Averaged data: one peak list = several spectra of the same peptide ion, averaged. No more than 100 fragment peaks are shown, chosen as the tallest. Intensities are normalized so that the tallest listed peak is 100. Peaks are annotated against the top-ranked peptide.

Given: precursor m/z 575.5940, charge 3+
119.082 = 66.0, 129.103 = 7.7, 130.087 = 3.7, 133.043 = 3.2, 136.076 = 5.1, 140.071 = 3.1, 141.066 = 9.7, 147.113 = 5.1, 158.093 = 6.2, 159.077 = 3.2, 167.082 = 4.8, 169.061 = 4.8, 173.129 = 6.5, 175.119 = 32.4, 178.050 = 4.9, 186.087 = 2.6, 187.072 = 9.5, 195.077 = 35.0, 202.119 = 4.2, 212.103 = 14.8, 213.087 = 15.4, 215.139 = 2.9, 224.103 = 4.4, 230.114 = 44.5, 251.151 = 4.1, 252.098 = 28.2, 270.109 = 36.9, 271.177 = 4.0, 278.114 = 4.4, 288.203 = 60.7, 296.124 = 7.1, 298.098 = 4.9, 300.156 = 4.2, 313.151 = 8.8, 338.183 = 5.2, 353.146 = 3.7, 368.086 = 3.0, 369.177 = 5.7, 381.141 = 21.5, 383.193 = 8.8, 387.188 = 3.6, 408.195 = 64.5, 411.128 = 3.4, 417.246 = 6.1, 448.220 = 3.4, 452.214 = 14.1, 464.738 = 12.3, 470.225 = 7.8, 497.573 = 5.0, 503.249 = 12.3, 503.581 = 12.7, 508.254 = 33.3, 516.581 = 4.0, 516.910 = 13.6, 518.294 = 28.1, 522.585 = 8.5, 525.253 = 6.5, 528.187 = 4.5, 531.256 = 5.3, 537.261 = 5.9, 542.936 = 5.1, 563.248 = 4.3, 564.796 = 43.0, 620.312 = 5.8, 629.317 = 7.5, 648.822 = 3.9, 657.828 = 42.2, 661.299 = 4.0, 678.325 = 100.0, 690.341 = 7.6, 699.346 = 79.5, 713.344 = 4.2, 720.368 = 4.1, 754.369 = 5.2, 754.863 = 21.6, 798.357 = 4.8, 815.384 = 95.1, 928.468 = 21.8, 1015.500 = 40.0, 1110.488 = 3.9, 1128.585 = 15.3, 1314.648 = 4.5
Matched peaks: 175.119 y1+ | 288.203 y2+ | 417.246 y3+ | 518.294 y4+ | 678.325 y5+ | 815.384 y6+ | 408.195 y6++ | 928.468 y7+ | 464.738 y7++ | 1015.500 y8+ | 508.254 y8++ | 1128.585 y9+ | 564.796 y9++ | 629.317 y10++ | 1314.648 y11+ | 657.828 y11++ | 230.114 b2+ | 411.128 b3+ | 158.093 y1-NH3+ | 271.177 y2-NH3+ | 661.299 y5-NH3+ | 798.357 y6-NH3+ | 620.312 y10-H2O++ | 648.822 y11-H2O++ | 212.103 b2-H2O+ | 213.087 b2-NH3+ | 313.151 b3-H3PO4+ | 202.119 a2+ | 542.936 prec-H3PO4+++ | 159.077 int GE-CO | 169.061 int GE-H2O | 187.072 int GE | 251.151 int IH | 298.098 int HC[Carbamidomethyl] | 300.156 int GEL | 338.183 int SIH | 368.086 int T[Phospho]GE | 387.188 int GELS | 528.187 int HC[Carbamidomethyl]TE | 133.043 immonium C(cam)
Best candidate: TQT[Phospho]GELSIHC[Carbamidomethyl]TELR, 70%; else T[Phospho]QTGELSIHC[Carbamidomethyl]TELR, 30%
The site of the modification is ambiguous.
Protein match: Lysine--tRNA ligase, heat inducible (lysU, P0A8N5)
Location: 131-144
Protein's organism: Escherichia coli

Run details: The material is from Escherichia coli. Fragment ions were generated by HCD.